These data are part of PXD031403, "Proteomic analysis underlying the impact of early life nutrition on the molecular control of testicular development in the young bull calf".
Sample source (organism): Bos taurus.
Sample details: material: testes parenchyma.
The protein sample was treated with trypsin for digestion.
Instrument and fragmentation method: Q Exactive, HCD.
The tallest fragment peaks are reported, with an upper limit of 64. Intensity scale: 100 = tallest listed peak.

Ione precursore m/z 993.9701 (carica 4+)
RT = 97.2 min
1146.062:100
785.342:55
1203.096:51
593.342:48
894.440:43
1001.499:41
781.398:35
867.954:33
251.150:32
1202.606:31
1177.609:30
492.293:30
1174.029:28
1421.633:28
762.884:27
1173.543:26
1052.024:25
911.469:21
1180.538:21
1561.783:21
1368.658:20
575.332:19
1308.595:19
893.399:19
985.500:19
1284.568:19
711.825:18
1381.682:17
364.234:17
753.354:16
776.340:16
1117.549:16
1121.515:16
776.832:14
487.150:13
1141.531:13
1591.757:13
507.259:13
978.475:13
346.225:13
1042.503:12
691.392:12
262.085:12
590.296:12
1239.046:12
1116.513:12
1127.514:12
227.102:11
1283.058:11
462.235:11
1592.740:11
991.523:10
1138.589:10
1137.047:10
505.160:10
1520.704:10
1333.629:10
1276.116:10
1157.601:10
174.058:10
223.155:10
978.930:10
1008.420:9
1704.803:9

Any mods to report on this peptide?
Yes, report carbamidomethylation on C9 and oxidation on M14.

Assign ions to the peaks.
1146.062 (y20^2); 785.342 (b14^2); 593.342 (b5); 1001.499 (y17^2); 251.150 (b2); 1202.606 (y21^2); 492.293 (b4); 1421.633 (y11); 1052.024 (y18^2); 1180.538 (b11); 575.332 (b5-H2O); 1308.595 (b12); 893.399 (y7); 1284.568 (y10); 711.825 (b13^2); 364.234 (b3); 776.340 (b14-H2O^2); 1117.549 (y19^2); 1121.515 (y9); 776.832 (b14-NH3^2); 1591.757 (y13); 346.225 (b3-H2O); 262.085 (NM[Oxidation] internal); 590.296 (y4); 1127.514 (y30^3); 462.235 (y3); 1137.047 (y20-H2O^2); 1520.704 (y12); 1276.116 (y22^2); 223.155 (a2); 1008.420 (y8); 1704.803 (y14)

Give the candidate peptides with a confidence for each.
HLIQTPSGC[Carbamidomethyl]GEQNM[Oxidation]IGMTPTVIAVHYLDSTDQWEK [very high]
Probable co-eluting peptide: VAAPEGYDC[Carbamidomethyl]YFDNVGGEFSNVAITQMK (3+), giving 507.259 (y4); 991.523 (y9); 1138.589 (y10); 1381.682 (y13)